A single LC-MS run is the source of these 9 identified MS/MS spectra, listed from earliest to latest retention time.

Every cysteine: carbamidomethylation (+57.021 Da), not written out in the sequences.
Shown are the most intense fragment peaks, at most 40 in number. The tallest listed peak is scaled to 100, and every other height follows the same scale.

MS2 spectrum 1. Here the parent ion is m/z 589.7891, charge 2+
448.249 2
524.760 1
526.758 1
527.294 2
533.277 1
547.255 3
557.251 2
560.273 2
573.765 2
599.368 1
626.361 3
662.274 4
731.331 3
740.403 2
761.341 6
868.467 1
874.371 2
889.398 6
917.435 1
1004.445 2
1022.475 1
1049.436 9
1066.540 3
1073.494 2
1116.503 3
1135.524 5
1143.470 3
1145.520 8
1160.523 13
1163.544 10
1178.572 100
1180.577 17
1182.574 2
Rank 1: RETQTDSVSR
Conf.: very likely, 90%
Modifications: none
Bond coverage: 4 of 9
Measured neutral mass: 1177.564 Da
Fragment ions: y4 (448.25), y9 (1022.48), b6 (731.33), b8 (917.44), b9 (1004.45), precursor (1178.57)

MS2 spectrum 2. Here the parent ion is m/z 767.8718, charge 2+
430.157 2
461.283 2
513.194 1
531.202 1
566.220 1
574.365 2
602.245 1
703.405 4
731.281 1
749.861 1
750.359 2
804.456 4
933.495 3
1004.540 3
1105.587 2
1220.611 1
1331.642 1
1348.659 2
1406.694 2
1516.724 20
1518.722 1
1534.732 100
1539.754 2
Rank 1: EGQDTAETEIASRK
Conf.: near certain, 99%
Modifications: none
Bond coverage: 9 of 13
Measured neutral mass: 1533.729 Da
Fragment ions: y4 (461.28), y5 (574.37), y6 (703.41), y7 (804.46), y8 (933.50), y9 (1004.54), y10 (1105.59), y11 (1220.61), y12 (1348.66), b4 (430.16), b5 (531.20), b6 (602.25), b7 (731.28), y12-NH3 (1331.64), b5-H2O (513.19), precursor (1534.73)

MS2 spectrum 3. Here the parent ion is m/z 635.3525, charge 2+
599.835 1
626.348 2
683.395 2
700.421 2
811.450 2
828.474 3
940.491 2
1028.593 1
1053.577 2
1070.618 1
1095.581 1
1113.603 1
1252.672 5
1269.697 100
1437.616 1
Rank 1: AQLEQGGAALRR
Conf.: very likely, 90%
Modifications: none
Bond coverage: 5 of 11
Measured neutral mass: 1268.690 Da
Fragment ions: y7 (700.42), y8 (828.47), y10 (1070.62), y11 2+ (599.84), b11 (1095.58), y7-NH3 (683.40), y8-NH3 (811.45), y9-NH3 (940.49), y10-NH3 (1053.58), precursor-H2O 2+ (626.35), precursor (1269.70)

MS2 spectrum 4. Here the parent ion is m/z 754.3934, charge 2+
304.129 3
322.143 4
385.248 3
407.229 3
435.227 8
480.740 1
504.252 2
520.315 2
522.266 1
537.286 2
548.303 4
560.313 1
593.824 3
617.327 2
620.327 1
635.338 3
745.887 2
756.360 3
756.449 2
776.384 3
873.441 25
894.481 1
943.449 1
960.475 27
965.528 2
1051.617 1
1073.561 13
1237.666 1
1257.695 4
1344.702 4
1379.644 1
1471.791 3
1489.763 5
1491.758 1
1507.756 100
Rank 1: YSALLSPSEQEKR
Conf.: near certain, 99%
Modifications: none
Bond coverage: 8 of 12
Measured neutral mass: 1506.772 Da
Fragment ions: y4 (560.31), y6 (776.38), y7 (873.44), y8 (960.48), y8 2+ (480.74), y9 (1073.56), y9 2+ (537.29), y10 2+ (593.82), y11 (1257.70), y12 (1344.70), b3 (322.14), b4 (435.23), b5 (548.30), b6 (635.34), y8-NH3 (943.45), y11-H2O 2+ (620.33), b3-H2O (304.13), b6-H2O (617.33), a4 (407.23), a5 (520.32), precursor-NH3 2+ (745.89)

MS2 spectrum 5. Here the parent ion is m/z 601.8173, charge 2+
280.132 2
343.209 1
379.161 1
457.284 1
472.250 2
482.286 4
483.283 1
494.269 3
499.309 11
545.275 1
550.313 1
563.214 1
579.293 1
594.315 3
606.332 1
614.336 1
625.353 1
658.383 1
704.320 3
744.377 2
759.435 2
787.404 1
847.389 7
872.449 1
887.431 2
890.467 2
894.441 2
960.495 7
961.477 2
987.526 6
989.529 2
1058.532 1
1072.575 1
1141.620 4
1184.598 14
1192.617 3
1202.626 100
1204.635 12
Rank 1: ELAQFDPARR
Conf.: very likely, 90%
Modifications: none
Bond coverage: 3 of 9
Measured neutral mass: 1201.620 Da
Fragment ions: y4 (499.31), y5 (614.34), y8 (960.50), b6 (704.32), y4-NH3 (482.29), y6-NH3 (744.38), y7-NH3 (872.45), y8-NH3 2+ (472.25), precursor (1202.63)

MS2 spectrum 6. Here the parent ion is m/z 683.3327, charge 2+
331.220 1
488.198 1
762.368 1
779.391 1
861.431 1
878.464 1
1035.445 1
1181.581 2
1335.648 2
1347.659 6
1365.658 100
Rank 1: SPSSEVWFDRR
Conf.: very likely, 90%
Modifications: none
Bond coverage: 4 of 10
Measured neutral mass: 1364.651 Da
Fragment ions: y2 (331.22), y5 (779.39), y6 (878.46), y9 (1181.58), b5 (488.20), b9 (1035.45), y5-NH3 (762.37), y6-NH3 (861.43), precursor (1365.66)

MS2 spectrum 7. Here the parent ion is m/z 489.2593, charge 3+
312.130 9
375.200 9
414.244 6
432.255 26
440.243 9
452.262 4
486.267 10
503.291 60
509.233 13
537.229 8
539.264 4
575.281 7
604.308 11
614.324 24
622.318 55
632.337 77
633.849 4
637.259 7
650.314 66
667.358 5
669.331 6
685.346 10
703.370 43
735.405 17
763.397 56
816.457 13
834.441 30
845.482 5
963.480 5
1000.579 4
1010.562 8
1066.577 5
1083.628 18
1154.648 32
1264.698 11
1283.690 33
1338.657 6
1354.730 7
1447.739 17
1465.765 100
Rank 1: GTINFVAILCTEK
Conf.: very likely, 90%
Modifications: only the fixed ones
Bond coverage: 4 of 12
Measured neutral mass: 1464.756 Da
Fragment ions: y4 (537.23), y5 (650.31), y6 (763.40), y7 (834.44), b6 (632.34), b7 (703.37), b8 (816.46), b6-H2O (614.32), precursor (1465.77), internal INF (375.20)

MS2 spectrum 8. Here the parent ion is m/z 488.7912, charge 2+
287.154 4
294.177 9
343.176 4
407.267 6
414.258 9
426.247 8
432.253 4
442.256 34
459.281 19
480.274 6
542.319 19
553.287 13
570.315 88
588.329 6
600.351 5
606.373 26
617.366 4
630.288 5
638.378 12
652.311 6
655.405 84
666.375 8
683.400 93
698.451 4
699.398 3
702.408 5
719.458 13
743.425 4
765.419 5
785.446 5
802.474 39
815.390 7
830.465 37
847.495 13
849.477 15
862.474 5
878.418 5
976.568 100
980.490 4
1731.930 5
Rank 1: RWVQLFK
Conf.: very likely, 95%
Modifications: none
Bond coverage: 4 of 6
Measured neutral mass: 975.568 Da
Fragment ions: y2 (294.18), y3 (407.27), b3 (442.26), b4 (570.32), b5 (683.40), b6 (830.47), y5-NH3 (617.37), b4-NH3 (553.29), b5-NH3 (666.38), a3 (414.26), a4 (542.32), a5 (655.41), a6 (802.47), precursor-NH3 2+ (480.27), precursor (976.57)

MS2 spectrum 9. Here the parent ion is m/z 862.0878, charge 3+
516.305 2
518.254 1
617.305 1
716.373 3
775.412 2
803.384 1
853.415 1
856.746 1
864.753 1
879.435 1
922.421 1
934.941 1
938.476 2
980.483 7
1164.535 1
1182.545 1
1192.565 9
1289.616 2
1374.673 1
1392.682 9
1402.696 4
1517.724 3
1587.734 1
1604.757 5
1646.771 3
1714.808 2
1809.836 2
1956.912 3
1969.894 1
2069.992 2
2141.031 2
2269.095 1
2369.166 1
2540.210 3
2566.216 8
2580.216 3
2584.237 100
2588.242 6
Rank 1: SEVQAIIESTPELDM[+15.9949]DKDLSGYK
Conf.: very likely, 90%
Modifications: oxidation on M15
Bond coverage: 6 of 22
Measured neutral mass: 2583.242 Da
Fragment ions: y15 (1714.81), y16 2+ (922.42), y17 (1956.91), y18 (2069.99), y19 (2141.03), y20 (2269.10), precursor (2584.24)

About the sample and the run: Organism: Mus musculus. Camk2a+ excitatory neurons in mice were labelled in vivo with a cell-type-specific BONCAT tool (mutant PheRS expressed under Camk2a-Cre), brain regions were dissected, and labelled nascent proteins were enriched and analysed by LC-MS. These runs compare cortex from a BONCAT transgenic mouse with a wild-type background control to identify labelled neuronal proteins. Brain tissue sonicated in urea/SDS lysis buffer, lipid and nucleic acid removal, pre-clearing, enrichment of azide-labelled proteins on DBCO agarose beads, digestion, desalting; nanoElute C18 25 cm, 32 min gradient, timsTOF Pro DDA-PASEF. Sample details: extract: BONCAT-labelled protein enrichment (DBCO beads). Peptides were produced with trypsin as the protease. Spectra were acquired on timsTOF Pro.